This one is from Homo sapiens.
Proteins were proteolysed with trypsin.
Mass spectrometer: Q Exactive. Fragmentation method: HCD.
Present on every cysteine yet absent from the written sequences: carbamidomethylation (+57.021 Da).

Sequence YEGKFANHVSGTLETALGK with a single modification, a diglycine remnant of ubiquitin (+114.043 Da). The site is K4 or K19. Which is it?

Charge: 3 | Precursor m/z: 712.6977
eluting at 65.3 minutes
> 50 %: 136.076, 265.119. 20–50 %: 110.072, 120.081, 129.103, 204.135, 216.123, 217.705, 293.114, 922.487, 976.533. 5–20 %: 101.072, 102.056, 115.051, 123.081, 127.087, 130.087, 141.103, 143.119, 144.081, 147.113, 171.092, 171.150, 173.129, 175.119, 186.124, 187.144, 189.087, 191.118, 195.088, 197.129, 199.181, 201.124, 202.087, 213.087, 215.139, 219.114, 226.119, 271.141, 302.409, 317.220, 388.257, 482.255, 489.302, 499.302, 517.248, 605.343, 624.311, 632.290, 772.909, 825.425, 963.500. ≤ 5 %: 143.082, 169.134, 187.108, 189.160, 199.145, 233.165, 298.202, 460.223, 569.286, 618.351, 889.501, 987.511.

Modification site K4, peptide YEGK[GG]FANHVSGTLETALGK. The assignment to K4 agrees with y(1) at 147.113, y(2) at 204.135 and y(10) at 976.533, while the assignment to K19 does not.

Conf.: high, 99%
Fragment annotation:
Imm-E: 102.056
Imm-H: 110.072
Imm-F: 120.081
y(1)-H2O: 129.103
y(1)-NH3: 130.087
Imm-Y: 136.076
y(1): 147.113
y(2)-H2O: 186.124
y(2)-NH3: 187.108
TL-CO internal: 187.144
FA-CO internal: 191.118
TL-H2O internal: 197.129
y(2): 204.135
TL internal: 215.139
FA internal: 219.114
a(2): 265.119
b(2): 293.114
y(3): 317.220
y(4): 388.257
y(5): 489.302
y(6): 618.351
y(15)++: 772.909
y(9): 889.501
y(17)++: 922.487
y(10): 976.533